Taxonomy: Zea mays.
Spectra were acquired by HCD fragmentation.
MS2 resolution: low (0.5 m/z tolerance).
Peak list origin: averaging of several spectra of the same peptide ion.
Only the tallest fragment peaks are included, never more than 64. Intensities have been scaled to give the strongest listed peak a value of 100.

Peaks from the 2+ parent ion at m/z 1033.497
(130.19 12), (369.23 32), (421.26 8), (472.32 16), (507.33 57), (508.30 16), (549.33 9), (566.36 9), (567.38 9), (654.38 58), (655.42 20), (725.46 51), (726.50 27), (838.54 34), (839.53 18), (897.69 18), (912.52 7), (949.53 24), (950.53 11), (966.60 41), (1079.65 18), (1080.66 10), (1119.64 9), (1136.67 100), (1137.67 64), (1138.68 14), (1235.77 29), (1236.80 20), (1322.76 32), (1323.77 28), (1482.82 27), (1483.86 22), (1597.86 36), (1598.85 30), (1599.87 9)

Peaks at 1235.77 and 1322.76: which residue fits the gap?
Between the peaks lies a gap of 86.99, matching serine (S), for which the residue mass is 87.03.

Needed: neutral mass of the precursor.
From (m/z − 1.00728) × 2 we get 2064.979 Da.

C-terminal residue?
It is lysine (K).

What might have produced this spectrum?
- SQGPVDC(+57.02)SVGIQLAFSGTDK (confident)

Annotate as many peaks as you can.
y1-NH3+ at 130.19, y5+ at 507.33, y5+ iso1 at 508.30, b6-H2O+ at 566.36, y6+ at 654.38, y6+ iso1 at 655.42, y7+ at 725.46, y7+ iso1 at 726.50, y8+ at 838.54, y8+ iso1 at 839.53, y17++ at 897.69, b9-H2O+ at 912.52, y9-NH3+ at 949.53, y9-NH3+ iso1 at 950.53, y9+ at 966.60, y10+ at 1079.65, y10+ iso1 at 1080.66, y11-NH3+ at 1119.64, y11+ at 1136.67, y11+ iso1 at 1137.67, y12+ at 1235.77, y12+ iso1 at 1236.80, y13+ at 1322.76, y14+ at 1482.82, y14+ iso1 at 1483.86, y15+ at 1597.86, y15+ iso1 at 1598.85

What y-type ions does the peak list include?
y5, y6, y7, y8, y9, y10, y11, y12, y13, y14, y15 and y17.

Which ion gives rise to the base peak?
At m/z 1136.67: y11+, corresponding to the last 11 residues (GIQLAFSGTDK), charge 1+.

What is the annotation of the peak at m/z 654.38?
m/z 654.38, ion y6+, the last 6 residues (FSGTDK), charge 1+.